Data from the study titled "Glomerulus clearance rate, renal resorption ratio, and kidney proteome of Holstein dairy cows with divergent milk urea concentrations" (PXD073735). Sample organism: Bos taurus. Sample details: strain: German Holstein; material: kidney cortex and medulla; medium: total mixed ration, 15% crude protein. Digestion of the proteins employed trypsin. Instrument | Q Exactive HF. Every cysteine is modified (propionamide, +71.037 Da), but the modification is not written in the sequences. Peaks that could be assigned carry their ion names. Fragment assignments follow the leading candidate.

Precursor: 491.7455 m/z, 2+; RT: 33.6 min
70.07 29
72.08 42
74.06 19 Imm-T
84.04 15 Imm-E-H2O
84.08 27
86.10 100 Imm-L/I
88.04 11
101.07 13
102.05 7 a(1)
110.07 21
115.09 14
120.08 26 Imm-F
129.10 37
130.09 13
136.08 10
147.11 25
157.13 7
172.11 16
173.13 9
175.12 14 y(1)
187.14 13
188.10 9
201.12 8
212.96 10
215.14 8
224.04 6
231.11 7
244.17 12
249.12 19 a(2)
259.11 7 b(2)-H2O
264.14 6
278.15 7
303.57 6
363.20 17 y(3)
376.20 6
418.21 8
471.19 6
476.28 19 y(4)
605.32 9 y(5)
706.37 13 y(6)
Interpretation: EFTEITSR
Confidence: fairly confident
Chemical formula: C42H67N11O16; Monoisotopic mass: 981.4767 Da; Share of listed intensity explained: 41%; Bonds covered: 5 of 7; Organism: Bos taurus